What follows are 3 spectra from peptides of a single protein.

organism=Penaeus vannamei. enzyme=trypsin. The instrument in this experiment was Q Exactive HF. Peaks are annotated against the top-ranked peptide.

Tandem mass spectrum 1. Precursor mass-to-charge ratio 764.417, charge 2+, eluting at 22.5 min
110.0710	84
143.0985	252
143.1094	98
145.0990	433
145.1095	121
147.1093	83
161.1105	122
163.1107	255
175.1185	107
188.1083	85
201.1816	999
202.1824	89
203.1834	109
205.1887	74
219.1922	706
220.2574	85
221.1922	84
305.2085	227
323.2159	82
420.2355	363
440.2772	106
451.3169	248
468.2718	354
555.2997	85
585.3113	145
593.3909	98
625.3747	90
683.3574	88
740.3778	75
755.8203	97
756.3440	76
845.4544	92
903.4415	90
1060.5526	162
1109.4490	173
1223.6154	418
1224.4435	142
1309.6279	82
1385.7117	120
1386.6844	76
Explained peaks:
451.3169,y(1)
625.3747,y(3)
845.4544,y(5)
1060.5526,y(7)
468.2718,b(1)
555.2997,b(2)
683.3574,b(3)
740.3778,b(4)
903.4415,b(5)
440.2772,a(1)
305.2085,cleaved tag
Ranking: {"[iTRAQ8plex]-YSQGYSSK[iTRAQ8plex]": "confident"}

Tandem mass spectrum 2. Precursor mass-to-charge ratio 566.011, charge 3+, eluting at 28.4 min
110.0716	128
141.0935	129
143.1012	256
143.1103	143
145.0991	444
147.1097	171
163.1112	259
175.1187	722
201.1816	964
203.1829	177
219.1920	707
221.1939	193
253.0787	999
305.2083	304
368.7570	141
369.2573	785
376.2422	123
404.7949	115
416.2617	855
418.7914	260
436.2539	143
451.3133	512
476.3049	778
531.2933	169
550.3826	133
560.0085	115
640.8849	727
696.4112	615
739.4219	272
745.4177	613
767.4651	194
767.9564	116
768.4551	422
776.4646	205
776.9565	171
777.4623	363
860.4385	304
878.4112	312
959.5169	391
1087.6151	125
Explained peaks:
175.1187,y(1)
416.2617,y(3)
531.2933,y(4)
745.4177,y(6)
860.4385,y(7)
959.5169,y(8)
369.2573,b(1)^2+
418.7914,b(2)^2+
476.3049,b(3)^2+
640.8849,b(6)^2+
560.0085,prec-H2O^3+
Ranking: {"[iTRAQ8plex]-K[iTRAQ8plex]VDTLDIQR": "confident"}

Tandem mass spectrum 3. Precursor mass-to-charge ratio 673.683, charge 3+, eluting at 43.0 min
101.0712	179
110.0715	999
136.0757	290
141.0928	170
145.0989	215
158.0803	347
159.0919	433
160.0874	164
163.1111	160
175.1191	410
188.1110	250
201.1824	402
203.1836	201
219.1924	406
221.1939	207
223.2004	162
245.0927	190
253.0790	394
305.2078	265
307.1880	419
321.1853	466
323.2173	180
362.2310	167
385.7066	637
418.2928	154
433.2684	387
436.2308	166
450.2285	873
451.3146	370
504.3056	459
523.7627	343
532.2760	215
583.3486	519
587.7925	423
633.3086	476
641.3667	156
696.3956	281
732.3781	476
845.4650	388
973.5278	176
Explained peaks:
175.1191,y(1)
633.3086,y(5)
732.3781,y(6)
845.4650,y(7)
973.5278,y(8)
433.2684,b(1)
504.3056,b(2)
641.3667,b(3)
321.1853,b(3)^2+
385.7066,b(4)^2+
450.2285,b(5)^2+
523.7627,b(6)^2+
587.7925,b(7)^2+
101.0712,Q immonium
110.0715,H immonium
159.0919,W immonium
Ranking: {"[iTRAQ8plex]-QAHEEFQLVANSWR": "confident"}

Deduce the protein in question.
Putative tumor suppressor candidate 3 (C7M84_005782, A0A3R7P552).

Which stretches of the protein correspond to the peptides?
QAHEEFQLVANSWR (84-97), YSQGYSSK (98-105), KVDTLDIQR (142-150).

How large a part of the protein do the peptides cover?
In residues: 31 of 326, or 10%.